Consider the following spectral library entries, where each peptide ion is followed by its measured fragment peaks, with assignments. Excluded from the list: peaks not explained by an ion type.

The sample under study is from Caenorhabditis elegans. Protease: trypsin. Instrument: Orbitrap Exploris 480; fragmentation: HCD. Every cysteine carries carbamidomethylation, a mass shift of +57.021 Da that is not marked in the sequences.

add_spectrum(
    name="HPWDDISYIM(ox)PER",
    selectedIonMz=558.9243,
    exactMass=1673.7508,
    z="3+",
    mz_values=[1014.43, 996.41, 911.42, 851.37, 847.43, 833.35, 824.40, 764.33, 760.40, 736.34, 661.33, 651.25, 633.24, 597.33, 548.25, 484.25, 426.19, 403.18, 401.21, 384.19, 274.63, 235.12, 175.12, 136.07],
    intensity_values=[15, 11, 9, 21, 18, 32, 14, 11, 14, 11, 37, 30, 19, 19, 54, 23, 9, 12, 68, 6, 10, 29, 26, 100],
    label=["b8", "b8-H2O", "y7", "b7", "y7-CH4SO", "b7-H2O", "y6", "b6", "y6-CH4SO", "a6", "y5", "b5", "b5-H2O", "y5-CH4SO", "y4", "y4-CH4SO", "b7^2", "b3-H2O", "y3", "y3-NH3", "y4^2", "b2", "y1", "imm(Y)"]
)
Posterior probability: 99%

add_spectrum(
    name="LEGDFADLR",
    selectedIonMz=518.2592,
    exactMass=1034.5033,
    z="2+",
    mz_values=[922.43, 793.38, 776.36, 736.37, 719.34, 621.34, 509.26, 474.27, 403.23, 334.14, 288.20, 243.13, 215.14, 175.12, 158.09, 120.08],
    intensity_values=[28, 74, 5, 9, 5, 26, 5, 7, 6, 24, 47, 28, 71, 53, 7, 100],
    label=["y8", "y7", "y7-NH3", "y6", "y6-NH3", "y5", "prec-H2O^2", "y4", "y3", "internal DFA", "y2", "b2", "a2", "y1", "y1-NH3", "imm(F)"]
)
Posterior probability: 99%

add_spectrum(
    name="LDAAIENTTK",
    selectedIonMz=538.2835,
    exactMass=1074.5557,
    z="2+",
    mz_values=[962.47, 945.45, 847.45, 776.42, 705.37, 592.29, 574.28, 371.19, 349.20, 300.15, 258.11, 248.16, 229.12, 201.12, 147.11, 130.09, 129.10],
    intensity_values=[53, 5, 66, 76, 60, 55, 6, 14, 5, 34, 14, 11, 100, 51, 15, 5, 31],
    label=["y9", "y9-NH3", "y8", "y7", "y6", "y5", "y5-H2O", "b4", "y3", "b3", "internal DAA", "y2", "b2", "a2", "y1", "y1-NH3", "y1-H2O"]
)
Posterior probability: 99%